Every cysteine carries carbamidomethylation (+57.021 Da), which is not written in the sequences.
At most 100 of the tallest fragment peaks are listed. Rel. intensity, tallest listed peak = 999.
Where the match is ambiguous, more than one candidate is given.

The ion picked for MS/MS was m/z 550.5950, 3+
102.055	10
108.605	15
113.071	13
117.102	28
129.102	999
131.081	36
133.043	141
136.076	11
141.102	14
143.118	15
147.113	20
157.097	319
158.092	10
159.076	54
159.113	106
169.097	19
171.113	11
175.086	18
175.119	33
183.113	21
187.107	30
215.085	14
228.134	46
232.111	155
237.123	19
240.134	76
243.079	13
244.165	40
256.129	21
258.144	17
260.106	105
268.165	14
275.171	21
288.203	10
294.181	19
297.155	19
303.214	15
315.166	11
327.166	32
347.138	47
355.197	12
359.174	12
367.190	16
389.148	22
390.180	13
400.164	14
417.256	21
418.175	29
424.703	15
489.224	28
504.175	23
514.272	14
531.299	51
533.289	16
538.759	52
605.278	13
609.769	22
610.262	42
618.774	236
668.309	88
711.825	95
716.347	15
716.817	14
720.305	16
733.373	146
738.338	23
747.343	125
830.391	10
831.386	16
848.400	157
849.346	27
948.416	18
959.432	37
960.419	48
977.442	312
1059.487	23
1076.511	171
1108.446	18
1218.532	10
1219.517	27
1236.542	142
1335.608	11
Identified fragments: 102.055 immonium E, 129.102 a2, 131.081 int AS-CO, 133.043 immonium C(cam), 143.118 int VA-CO, 147.113 y1, 157.097 b2, 159.076 int AS, 159.113 int SV-CO, 169.097 int SV-H2O, 171.113 int VA, 187.107 int SV, 228.134 b3, 232.111 int VC-CO, 240.134 int VAS-H2O, 258.144 int VAS, 260.106 int VC, 297.155 b4-H2O, 303.214 y2, 315.166 b4, 347.138 int SVC, 359.174 int VCV, 367.190 y5^2, 389.148 int CVE, 417.256 y3, 418.175 int ASVC, 424.703 y6^2, 489.224 y7^2, 504.175 int CVED, 514.272 y4-NH3, 531.299 y4, 538.759 y8^2, 609.769 y9-H2O^2, 610.262 y9-NH3^2, 618.774 y9^2, 668.309 y10^2, 711.825 y11^2, 716.347 y5-NH3, 733.373 y5, 738.338 y12-H2O^2, 747.343 y12^2, 830.391 y6-H2O, 848.400 y6, 959.432 y7-H2O, 960.419 y7-NH3, 977.442 y7, 1059.487 y8-NH3, 1076.511 y8, 1218.532 y9-H2O, 1219.517 y9-NH3, 1236.542 y9, 1335.608 y10
Candidates, best first: {"GVASVCVEDW[Oxidation]NNRK": "90%"}
Chemical formula: C68H108N22O24S
Error: +0.3 ppm
Protein: Immunoglobulin heavy constant mu (Ighm, P01872)
Position in protein: 287-300
Organism: Mus musculus
Stretches of unproven order: G1-V2

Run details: Sample origin: Mus musculus. Experimental condition: material: blood plasma. Digest: trypsin. How were the ions fragmented? By HCD.